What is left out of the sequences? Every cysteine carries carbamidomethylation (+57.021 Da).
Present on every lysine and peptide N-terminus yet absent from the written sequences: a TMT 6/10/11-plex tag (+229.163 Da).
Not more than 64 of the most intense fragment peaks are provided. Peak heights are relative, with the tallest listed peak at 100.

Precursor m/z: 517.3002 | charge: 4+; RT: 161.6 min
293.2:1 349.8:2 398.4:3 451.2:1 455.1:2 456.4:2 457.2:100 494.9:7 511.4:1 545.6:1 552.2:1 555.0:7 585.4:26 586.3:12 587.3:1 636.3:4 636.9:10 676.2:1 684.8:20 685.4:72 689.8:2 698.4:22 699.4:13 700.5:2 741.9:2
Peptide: ILELPYSIHAFQHLR (confidence 99%)
Intensity explained: 64%; Neutral mass: 2065.172 Da
Peak assignments: {"b5++": 398.4, "y11+++": 457.2, "y12+++": 494.9, "y9++": 555.0, "b3": 585.4, "b3 isotope": 586.3, "y10++": 636.3, "y11++": 684.8, "b4": 698.4}

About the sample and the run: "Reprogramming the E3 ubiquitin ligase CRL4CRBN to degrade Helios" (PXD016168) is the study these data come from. Taxon: Homo sapiens. The study develops small-molecule molecular glues that reprogram the CRL4-CRBN E3 ligase to degrade the Treg transcription factor Helios. Global proteomics in Jurkat cells treated with DMSO (triplicate) or 1 µM of compound ALV1 or ALV2 for 4 hours assesses degradation selectivity, with all conditions multiplexed in one TMT 11-plex pool analysed as 24 fractions. The digestion used trypsin. MS/MS on Orbitrap Fusion Lumos, fragmentation by CID. Expect fragment mass errors of up to 0.5 m/z.